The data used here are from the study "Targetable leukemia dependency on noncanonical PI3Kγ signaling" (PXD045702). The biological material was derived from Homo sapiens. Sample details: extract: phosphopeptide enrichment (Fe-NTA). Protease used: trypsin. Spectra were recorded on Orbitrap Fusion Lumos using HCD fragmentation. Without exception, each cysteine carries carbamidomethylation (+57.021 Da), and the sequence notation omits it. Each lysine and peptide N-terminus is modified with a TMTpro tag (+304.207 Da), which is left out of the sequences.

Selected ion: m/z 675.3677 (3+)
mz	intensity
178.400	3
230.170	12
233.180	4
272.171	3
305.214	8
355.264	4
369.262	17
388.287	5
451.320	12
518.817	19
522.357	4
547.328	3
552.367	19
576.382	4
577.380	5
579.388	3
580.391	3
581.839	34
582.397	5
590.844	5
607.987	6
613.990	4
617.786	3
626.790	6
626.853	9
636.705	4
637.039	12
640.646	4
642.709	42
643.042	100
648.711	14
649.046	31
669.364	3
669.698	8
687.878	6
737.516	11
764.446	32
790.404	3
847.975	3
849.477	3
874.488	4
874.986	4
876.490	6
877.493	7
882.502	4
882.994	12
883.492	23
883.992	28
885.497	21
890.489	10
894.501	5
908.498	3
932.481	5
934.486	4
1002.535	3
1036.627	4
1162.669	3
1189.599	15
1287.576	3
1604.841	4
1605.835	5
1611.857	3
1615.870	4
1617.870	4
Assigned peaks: {"y1 +K": 451.320, "y2 +T": 552.367, "y4 +PD": 764.446, "y9": 1287.576, "b1 +K": 737.516, "b1(2+)": 369.262, "b4 +PSD": 1036.627, "b4(2+)": 518.817, "b5(2+) +G": 547.328, "y6-H3PO4": 890.489, "y9-H3PO4": 1189.599, "b6-H3PO4": 1162.669, "b6-H3PO4(2+)": 581.839, "b8-H3PO4(2+)": 687.878, "prec-H3PO4(3+)": 642.709, "prec-H2O(3+)": 669.364, "prec-NH3(3+)": 669.698, "intact tag": 305.214}
Top candidate: KPSDGS(ph)PDTK (0.99)
Modified residues: phosphorylation on S6
Mass error: +0.2 ppm
Species: Homo sapiens